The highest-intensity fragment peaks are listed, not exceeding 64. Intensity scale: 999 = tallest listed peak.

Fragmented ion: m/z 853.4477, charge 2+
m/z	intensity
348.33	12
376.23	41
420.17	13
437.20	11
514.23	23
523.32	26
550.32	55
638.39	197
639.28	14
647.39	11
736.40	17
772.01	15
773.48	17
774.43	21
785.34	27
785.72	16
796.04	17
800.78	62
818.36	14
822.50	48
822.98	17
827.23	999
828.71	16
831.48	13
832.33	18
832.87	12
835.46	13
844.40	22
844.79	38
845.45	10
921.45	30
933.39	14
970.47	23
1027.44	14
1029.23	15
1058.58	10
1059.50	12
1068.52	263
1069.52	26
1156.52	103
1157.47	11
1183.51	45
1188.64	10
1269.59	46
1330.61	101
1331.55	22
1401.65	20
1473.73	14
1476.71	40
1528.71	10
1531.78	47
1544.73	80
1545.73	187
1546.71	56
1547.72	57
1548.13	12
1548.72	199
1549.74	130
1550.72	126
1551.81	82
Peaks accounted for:
* 437.20 = y(3)+ +YVR
* 550.32 = y(4)+ +I
* 921.45 = y(8)+
* 1068.52 = y(9)+ +F
* 1183.51 = y(10)+ +D
* 1330.61 = y(11)+ +F
* 376.23 = b(1)+ +(tmtpro)-A
* 523.32 = b(2)+ +F
* 638.39 = b(3)+ +D
* 785.34 = b(4)+ +F
* 970.47 = b(6)+ +AN
* 1156.52 = b(8)+ +GE
* 1269.59 = b(9)+ +I
* 1531.78 = b(11)+ +YV
* 844.40 = precursor-H2O++
* 639.28 = b(3)+ 13C
* 1069.52 = y(9)+ 13C
* 1157.47 = b(8)+ 13C
* 1331.55 = y(11)+ 13C
Match: (tmtpro)-AFDFANGEIYVR (99%)
Bond coverage: 8 of 11
Protein match: Ribose-phosphate pyrophosphokinase (prs, A0A291QA31)
Location: 40-51
Species: Streptomyces formicae
Residues the ladder does not order: A5-N6, G7-E8, Y10-V11

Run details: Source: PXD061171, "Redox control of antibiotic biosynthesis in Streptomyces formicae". Taxonomy: Streptomyces formicae. Recorded for this sample: material: whole-cell biomass; medium: SFM agar; time: 5 days growth. The protein sample was treated with trypsin for digestion. Fragmentation was carried out by CID, with Orbitrap Eclipse as the instrument. Fragment m/z values are accurate only to about 0.5.